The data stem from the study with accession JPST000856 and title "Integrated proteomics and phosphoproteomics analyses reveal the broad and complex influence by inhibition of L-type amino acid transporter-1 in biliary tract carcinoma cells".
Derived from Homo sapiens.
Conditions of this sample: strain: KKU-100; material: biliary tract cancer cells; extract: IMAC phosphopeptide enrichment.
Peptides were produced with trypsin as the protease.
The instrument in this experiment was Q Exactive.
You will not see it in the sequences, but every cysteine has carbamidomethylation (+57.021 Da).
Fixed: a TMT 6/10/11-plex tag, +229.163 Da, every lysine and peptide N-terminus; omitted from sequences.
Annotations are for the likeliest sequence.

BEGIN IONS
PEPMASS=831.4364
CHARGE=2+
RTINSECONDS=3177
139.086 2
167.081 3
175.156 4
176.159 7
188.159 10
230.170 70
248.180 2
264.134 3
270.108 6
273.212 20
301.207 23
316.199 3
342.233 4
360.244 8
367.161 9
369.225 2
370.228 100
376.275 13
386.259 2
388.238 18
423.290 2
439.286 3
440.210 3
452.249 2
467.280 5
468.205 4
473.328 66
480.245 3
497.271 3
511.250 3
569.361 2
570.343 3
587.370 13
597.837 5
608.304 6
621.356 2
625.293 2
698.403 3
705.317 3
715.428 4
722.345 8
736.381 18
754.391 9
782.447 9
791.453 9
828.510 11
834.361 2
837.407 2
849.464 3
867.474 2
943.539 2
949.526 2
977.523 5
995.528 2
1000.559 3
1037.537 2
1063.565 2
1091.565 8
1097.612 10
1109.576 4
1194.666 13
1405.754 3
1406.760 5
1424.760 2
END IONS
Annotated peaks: 376.275: y1 | 473.328: y2 | 587.370: y3 | 715.428: y4 | 828.510: y5 | 943.539: y6 | 1000.559: y7 | 1097.612: y8 | 1194.666: y9 | 597.837: y9^2 | 301.207: b1 | 468.205: b2 | 834.361: b6 | 569.361: y3-H2O | 570.343: y3-NH3 | 698.403: y4-NH3 | 370.228: b2-H3PO4 | 467.280: b3-H3PO4 | 621.356: b5-H3PO4 | 736.381: b6-H3PO4 | 849.464: b7-H3PO4 | 977.523: b8-H3PO4 | 1091.565: b9-H3PO4 | 273.212: a1 | 440.210: a2 | 782.447: precursor-H3PO4^2 | 270.108: PGD internal | 367.161: PPGD internal | 480.245: PPGDL internal | 511.250: PGDLQ internal | 608.304: PPGDLQ internal | 625.293: PGDLQN internal | 230.170: tag ion
Best match: AS[+79.9663]PPGDLQNPK - 99%
Modifications: phosphorylation on S2
Precursor error: -0.5 ppm
From protein: DNA fragmentation factor subunit alpha (DFFA, O00273)
Location: 314-324
Taxon: Homo sapiens
Measured neutral mass: 1660.858 Da
Stretches of unproven order: none